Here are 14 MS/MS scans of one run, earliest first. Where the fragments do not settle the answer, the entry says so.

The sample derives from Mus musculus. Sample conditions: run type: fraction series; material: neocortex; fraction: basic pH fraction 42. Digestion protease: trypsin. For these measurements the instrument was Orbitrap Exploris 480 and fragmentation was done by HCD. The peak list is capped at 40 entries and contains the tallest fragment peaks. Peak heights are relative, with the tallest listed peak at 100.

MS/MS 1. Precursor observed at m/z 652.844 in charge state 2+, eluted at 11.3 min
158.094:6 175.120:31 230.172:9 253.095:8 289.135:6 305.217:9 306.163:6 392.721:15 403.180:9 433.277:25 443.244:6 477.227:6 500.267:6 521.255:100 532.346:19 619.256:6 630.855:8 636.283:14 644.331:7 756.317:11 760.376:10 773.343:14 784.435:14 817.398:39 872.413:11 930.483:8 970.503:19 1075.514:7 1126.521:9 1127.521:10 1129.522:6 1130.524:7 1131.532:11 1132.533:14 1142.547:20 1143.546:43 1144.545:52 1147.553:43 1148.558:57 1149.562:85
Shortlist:
- (tmtpro)-QVHDTNMR | 99%
Bonds covered: 7 of 7
Residues whose order the peaks leave open: none
Matched peaks:
y4 521.255
y1 175.120
b1 433.277
b2 532.346
b4²⁺ 392.721
y6 773.343
y5 636.283
b4 784.435
y6-NH3 756.317
y7 872.413
intact tag 305.217
y3-NH3 403.180
p-NH3²⁺ 644.331
y2-NH3 289.135
y2 306.163
b6²⁺ 500.267
b5²⁺ 443.244
y1-NH3 158.094
y5-NH3 619.256

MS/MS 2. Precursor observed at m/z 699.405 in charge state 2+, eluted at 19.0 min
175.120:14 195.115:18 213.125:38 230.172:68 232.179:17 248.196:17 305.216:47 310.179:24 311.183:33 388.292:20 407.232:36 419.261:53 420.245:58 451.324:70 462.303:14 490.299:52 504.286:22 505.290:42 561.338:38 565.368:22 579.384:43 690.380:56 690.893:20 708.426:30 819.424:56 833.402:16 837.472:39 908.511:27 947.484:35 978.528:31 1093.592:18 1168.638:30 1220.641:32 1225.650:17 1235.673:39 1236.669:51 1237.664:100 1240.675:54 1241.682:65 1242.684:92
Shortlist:
- (tmtpro)-NAAEEQK(tmtpro) | 99%
Bonds covered: 6 of 6
Source protein: PRKR-interacting protein 1 (Prkrip1, Q9CWV6)
Protein positions: 26-32
Residues whose order the peaks leave open: none
Matched peaks:
y1 451.324
b4 690.380
b5 819.424
b1 419.261
b2 490.299
intact tag 305.216
y2 579.384
y4 837.472
b3 561.338
b6 947.484
y3 708.426
y5 908.511
p-NH3²⁺ 690.893
a2 462.303

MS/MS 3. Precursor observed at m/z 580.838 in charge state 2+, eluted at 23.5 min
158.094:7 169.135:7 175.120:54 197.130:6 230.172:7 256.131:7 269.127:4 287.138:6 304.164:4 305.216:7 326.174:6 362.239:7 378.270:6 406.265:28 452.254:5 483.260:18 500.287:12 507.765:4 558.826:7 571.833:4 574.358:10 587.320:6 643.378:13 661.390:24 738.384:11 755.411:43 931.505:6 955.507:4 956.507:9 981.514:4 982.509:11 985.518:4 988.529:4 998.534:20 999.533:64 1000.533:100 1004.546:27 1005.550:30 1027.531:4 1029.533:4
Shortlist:
- (tmtpro)-TPASPVER | 99%
Bonds covered: 5 of 7
Source protein: Rho GTPase-activating protein 33 (Arhgap33, Q80YF9)
Protein positions: 591-598
Residues whose order the peaks leave open: P2-A3, P5-V6
Matched peaks:
y1 175.120
y7 755.411
b1 406.265
b4 661.390
y4-NH3 483.260
b4-H2O 643.378
y4 500.287
y7-NH3 738.384
b3 574.358
int(PAS) 256.131
y1-NH3 158.094
int(PV-CO) 169.135
intact tag 305.216
int(PV) 197.130
y5 587.320
a1 378.270
y2-NH3 287.138
int(PVE) 326.174
int(PASPV) 452.254
y2 304.164
p-H2O²⁺ 571.833

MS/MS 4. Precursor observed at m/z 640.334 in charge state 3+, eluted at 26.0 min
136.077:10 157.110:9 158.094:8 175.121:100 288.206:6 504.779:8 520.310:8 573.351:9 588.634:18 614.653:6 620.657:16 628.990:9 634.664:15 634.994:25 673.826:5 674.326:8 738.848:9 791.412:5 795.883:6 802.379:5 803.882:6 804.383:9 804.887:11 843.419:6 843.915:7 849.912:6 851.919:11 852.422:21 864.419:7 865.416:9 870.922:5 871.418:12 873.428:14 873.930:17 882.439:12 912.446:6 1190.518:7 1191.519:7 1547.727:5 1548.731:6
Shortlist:
- (tmtpro)-TNYNDRYDEIRR | 90%
Bonds covered: 4 of 11
Source protein: Large ribosomal subunit protein eL8 (Rpl7a, P12970)
Protein positions: 224-235
Residues whose order the peaks leave open: T1-N2, Y3-D5, R6-D8, E9-R11
Matched peaks:
y1 175.121
p-NH3³⁺ isotope 634.994
p-NH3³⁺ 634.664
imm(Y) 136.077
y4 573.351
y1-H2O 157.110
b2 520.310
b8²⁺ isotope 674.326
y1-NH3 158.094
b11-NH3²⁺ 864.419
b5 912.446
b8²⁺ 673.826

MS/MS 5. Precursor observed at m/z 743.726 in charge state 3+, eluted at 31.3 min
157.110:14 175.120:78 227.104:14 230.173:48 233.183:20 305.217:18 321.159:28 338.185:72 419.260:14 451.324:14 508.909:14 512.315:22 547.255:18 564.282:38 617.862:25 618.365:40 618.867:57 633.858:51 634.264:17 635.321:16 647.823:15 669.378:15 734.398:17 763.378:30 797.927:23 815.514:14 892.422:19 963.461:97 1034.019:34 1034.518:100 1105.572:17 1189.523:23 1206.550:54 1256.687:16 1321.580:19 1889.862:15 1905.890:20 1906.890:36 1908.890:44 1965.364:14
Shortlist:
- (tmtpro)-NGK(tmtpro)DQDAEQAPEYR | 99%
Bonds covered: 10 of 13
Source protein: Myelin-oligodendrocyte glycoprotein (Mog, Q61885)
Protein positions: 81-94
Residues whose order the peaks leave open: G2-K3, Q5-D6, P11-E12
Matched peaks:
y8 963.461
y1 175.120
y2 338.185
y10 1206.550
b6²⁺ 633.858
y4 564.282
y6 763.378
y2-NH3 321.159
y10-NH3 1189.523
b9²⁺ 797.927
b4²⁺ 512.315
y11 1321.580
y7 892.422
intact tag 305.217
y4-NH3 547.255
y5 635.321
b7²⁺ 669.378
y1-H2O 157.110
b1 419.260
int(PE) 227.104

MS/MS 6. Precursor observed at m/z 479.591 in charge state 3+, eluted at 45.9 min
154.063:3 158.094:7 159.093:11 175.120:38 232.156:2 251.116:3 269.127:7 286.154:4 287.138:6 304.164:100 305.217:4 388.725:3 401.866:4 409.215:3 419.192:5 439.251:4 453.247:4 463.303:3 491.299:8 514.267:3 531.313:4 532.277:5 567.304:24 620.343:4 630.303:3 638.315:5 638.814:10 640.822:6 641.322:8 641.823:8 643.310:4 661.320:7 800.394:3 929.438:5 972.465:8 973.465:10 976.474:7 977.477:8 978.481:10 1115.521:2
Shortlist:
- (tmtpro)-WEREIDER | 99%
Bonds covered: 7 of 7
Source protein: Splicing factor 3B subunit 1 (Sf3b1, Q99NB9)
Protein positions: 388-395
Residues whose order the peaks leave open: none
Matched peaks:
y2 304.164
y1 175.120
b6²⁺ 567.304
imm(W) 159.093
b1 491.299
y1-NH3 158.094
y5 661.320
y2-NH3 287.138
y7-NH3 929.438
y4 532.277
y3 419.192
b2 620.343
y2-H2O 286.154
intact tag 305.217
b4²⁺ 453.247
y5-H2O 643.310
y4-H2O 514.267
a1 463.303
y6-NH3 800.394
y6²⁺ 409.215
b3²⁺ 388.725

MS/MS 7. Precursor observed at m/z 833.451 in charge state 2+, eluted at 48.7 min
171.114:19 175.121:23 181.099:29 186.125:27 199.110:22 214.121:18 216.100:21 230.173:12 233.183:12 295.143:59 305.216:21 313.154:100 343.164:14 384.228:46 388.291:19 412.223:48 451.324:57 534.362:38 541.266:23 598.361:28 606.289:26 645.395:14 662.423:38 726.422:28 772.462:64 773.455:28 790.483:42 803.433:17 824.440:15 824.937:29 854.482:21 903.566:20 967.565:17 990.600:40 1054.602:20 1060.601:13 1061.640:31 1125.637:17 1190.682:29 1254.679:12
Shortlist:
- (tmtpro)-LEELRDGAESSR | 60%
Matched peaks:
p-NH3²⁺ 824.937
y6 606.289
y1 175.121
intact tag 305.216
p-H2O²⁺ 824.440
b6 1060.601

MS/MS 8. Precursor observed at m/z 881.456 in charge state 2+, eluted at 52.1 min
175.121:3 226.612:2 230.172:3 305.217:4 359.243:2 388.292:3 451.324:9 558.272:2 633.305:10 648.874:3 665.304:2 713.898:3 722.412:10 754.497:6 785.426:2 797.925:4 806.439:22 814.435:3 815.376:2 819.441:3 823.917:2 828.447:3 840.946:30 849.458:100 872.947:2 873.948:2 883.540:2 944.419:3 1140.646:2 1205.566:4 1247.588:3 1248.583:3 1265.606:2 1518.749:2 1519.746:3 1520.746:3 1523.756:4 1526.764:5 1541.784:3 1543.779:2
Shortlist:
- (ac)-M(ox)EFRQEEFRK(tmtpro) | 90%
Bonds covered: 6 of 9
Source protein: Vesicular glutamate transporter 1 (Slc17a7, Q3TXX4)
Protein positions: 1-10
Residues whose order the peaks leave open: M1-E2, Q5-E6, F8-R9
Matched peaks:
p-CH4SO²⁺ 849.458
y8²⁺ 722.412
y1 451.324
y3 754.497
intact tag 305.217
y8-NH3²⁺ 713.898
b7-CH4SO 944.419
b9-CH4SO isotope 1248.583
b9-CH4SO 1247.588
y7²⁺ 648.874
b4-CH4SO 558.272
y6 1140.646
b6-CH4SO 815.376
y4 883.540
p-NH3²⁺ 872.947

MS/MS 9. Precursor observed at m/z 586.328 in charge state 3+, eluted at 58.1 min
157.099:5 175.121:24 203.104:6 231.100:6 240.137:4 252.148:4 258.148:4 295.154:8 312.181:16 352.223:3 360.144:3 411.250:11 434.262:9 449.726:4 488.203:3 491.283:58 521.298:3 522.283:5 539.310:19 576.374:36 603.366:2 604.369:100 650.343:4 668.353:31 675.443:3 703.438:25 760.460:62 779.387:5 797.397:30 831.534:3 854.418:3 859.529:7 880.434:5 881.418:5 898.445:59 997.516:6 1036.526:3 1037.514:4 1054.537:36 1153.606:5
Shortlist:
- (tmtpro)-EGIVGVTEEQVHR | 99%
Bonds covered: 12 of 12
Residues whose order the peaks leave open: none
Matched peaks:
b3 604.369
b5 760.460
y7 898.445
b2 491.283
y9 1054.537
a3 576.374
y5 668.353
y6 797.397
b4 703.438
y1 175.121
y4 539.310
y2 312.181
y3 411.250
b1 434.262
y2-NH3 295.154
b6 859.529
int(TE-CO) 203.104
int(TE) 231.100
y8 997.516
int(VG) 157.099
y6-H2O 779.387
y4-NH3 522.283
y10 1153.606
y7-H2O 880.434
y7-NH3 881.418
y7²⁺ 449.726
int(GVT-H2O) 240.137
y9-NH3 1037.514
y5-H2O 650.343
int(GVT) 258.148
y9-H2O 1036.526
int(TEEQ) 488.203
a6 831.534
int(TEE) 360.144
a4 675.443
y4-H2O 521.298

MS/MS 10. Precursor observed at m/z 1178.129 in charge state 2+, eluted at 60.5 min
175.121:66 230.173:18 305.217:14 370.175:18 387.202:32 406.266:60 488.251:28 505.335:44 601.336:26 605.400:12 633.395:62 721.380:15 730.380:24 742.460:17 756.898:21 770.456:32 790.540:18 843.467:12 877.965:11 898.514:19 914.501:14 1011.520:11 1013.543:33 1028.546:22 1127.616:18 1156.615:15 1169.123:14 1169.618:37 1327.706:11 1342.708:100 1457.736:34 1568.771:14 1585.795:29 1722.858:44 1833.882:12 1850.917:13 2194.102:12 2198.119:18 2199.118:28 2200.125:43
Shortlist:
- (tmtpro)-TVQHQDSQVNALEITPDR | 99%
Bonds covered: 15 of 17
Source protein: Target of rapamycin complex subunit LST8 (Mlst8, Q9DCJ1)
Protein positions: 37-54
Residues whose order the peaks leave open: S7-Q8, P16-D17
Matched peaks:
y12 1342.708
y1 175.121
b3 633.395
b1 406.266
y15 1722.858
b2 505.335
p-NH3²⁺ 1169.618
y13 1457.736
b6 1013.543
b4 770.456
y3 387.202
y14 1585.795
y4 488.251
y5 601.336
y6 730.380
y9 1028.546
b11²⁺ 756.898
b5 898.514
y3-NH3 370.175
y10 1127.616
a4 742.460
b10²⁺ 721.380
y14-NH3 1568.771
y8 914.501
p-H2O²⁺ 1169.123
intact tag 305.217
y16 1850.917
y7 843.467
y16-NH3 1833.882
a3 605.400
b13²⁺ 877.965
y9-NH3 1011.520
b9 1327.706

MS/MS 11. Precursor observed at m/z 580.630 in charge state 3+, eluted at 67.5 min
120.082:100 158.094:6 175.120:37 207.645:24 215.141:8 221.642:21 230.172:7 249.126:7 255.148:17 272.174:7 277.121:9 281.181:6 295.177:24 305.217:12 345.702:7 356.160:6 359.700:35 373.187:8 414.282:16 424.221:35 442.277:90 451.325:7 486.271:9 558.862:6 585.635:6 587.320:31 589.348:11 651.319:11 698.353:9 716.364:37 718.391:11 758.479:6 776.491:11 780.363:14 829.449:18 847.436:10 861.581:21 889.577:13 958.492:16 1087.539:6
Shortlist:
- (tmtpro)-HFEELETIM(ox)DR | 99%
Bonds covered: 7 of 10
Residues whose order the peaks leave open: T7-D10
Matched peaks:
imm(F) 120.082
b1 442.277
y1 175.120
y6-CH4SO 716.364
b3²⁺ 359.700
b4²⁺ 424.221
y5-CH4SO 587.320
b2²⁺ 295.177
b1²⁺ 221.642
y7-CH4SO 829.449
a1 414.282
y8-CH4SO 958.492
y6 780.363
intact tag 305.217
b2 589.348
b3 718.391
y5 651.319
b4 847.436
int(FE) 277.121
y4-CH4SO 486.271
y3-CH4SO 373.187
int(TI) 215.141
int(FE-CO) 249.126
y9-CH4SO 1087.539
y1-NH3 158.094

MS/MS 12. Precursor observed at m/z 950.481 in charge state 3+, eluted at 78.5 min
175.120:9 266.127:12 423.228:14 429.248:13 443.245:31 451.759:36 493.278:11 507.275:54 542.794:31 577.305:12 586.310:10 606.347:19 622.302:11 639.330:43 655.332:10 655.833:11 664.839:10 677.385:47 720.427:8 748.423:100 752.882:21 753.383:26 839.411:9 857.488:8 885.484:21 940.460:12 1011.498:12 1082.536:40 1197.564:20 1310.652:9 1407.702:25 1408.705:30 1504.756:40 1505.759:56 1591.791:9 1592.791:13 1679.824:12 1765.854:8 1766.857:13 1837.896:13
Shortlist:
- (tmtpro)-ETAAAHQASSSPPIDAATAEPYGFR | 99%
Bonds covered: 18 of 24
Source protein: Microtubule-associated protein 1B (Map1b, P14873)
Protein positions: 1805-1829
Residues whose order the peaks leave open: E1-A3, A19-E20, P21-F24
Matched peaks:
b5 748.423
y14 isotope 1505.759
b7²⁺ 507.275
b4 677.385
y5 639.330
y10 1082.536
y14 1504.756
b6²⁺ 443.245
b8²⁺ 542.794
y13 isotope 1408.705
y14²⁺ isotope 753.383
y13 1407.702
y14²⁺ 752.882
b6 885.484
y11 1197.564
b3 606.347
int(PPID) 423.228
y17 isotope 1766.857
y15 isotope 1592.791
y8 940.460
b9-H2O²⁺ 577.305
y9 1011.498
int(HQ) 266.127
y5-NH3 622.302
y12²⁺ 655.833
b9²⁺ 586.310
y12 1310.652
y1 175.120
y15 1591.791
y7 839.411
y17 1765.854
a5 720.427
a6 857.488

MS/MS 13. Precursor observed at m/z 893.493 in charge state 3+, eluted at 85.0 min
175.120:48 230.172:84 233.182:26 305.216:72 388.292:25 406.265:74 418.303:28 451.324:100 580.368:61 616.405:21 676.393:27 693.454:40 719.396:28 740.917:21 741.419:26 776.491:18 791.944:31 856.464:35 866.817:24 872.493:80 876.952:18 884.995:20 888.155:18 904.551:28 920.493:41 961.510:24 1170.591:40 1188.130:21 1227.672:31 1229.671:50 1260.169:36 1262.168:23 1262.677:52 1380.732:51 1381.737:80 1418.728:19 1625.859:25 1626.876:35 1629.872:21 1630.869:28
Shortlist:
- (tmtpro)-EGVEK(tmtpro)AEETEQM(ox)IEK(tmtpro) | 90%
Bonds covered: 6 of 14
Source protein: Synaptic vesicle membrane protein VAT-1 homolog-like (Vat1l, Q80TB8)
Protein positions: 4-18
Residues whose order the peaks leave open: E1-E4, K5-E7, T9-M12
Matched peaks:
y1 451.324
a1 406.265
intact tag 305.216
y2 580.368
y3 693.454
b4 719.396
y5-CH4SO 904.551
b7²⁺ 676.393
b8²⁺ isotope 741.419
b8²⁺ 740.917
y4-CH4SO 776.491

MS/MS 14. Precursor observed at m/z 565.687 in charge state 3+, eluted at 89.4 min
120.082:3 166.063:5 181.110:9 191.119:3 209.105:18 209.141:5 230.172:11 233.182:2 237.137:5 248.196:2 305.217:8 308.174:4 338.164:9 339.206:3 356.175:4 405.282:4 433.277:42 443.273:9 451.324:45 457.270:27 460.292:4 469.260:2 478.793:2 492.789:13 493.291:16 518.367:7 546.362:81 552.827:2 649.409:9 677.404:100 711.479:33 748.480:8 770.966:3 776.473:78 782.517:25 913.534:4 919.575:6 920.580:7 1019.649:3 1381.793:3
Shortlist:
- (tmtpro)-QLMVHAFIK(tmtpro) | 99%
Bonds covered: 7 of 8
Source protein: Dual specificity mitogen-activated protein kinase kinase 1 (Map2k1, P31938)
Protein positions: 354-362
Residues whose order the peaks leave open: F7-I8
Matched peaks:
b3 677.404
b2 546.362
b4 776.473
y1 451.324
b1 433.277
y3 711.479
b5²⁺ 457.270
y4 782.517
int(HA) 209.105
b6²⁺ isotope 493.291
b6²⁺ 492.789
int(HA-CO) 181.110
a3 649.409
intact tag 305.217
a4 748.480
y5 isotope 920.580
a2 518.367
y5 919.575
int(VH) 237.137
int(VH-CO) 209.141
a1 405.282
y5²⁺ 460.292
int(HAF) 356.175
b5 913.534
int(VHA) 308.174
imm(F) 120.082
int(HAFI) 469.260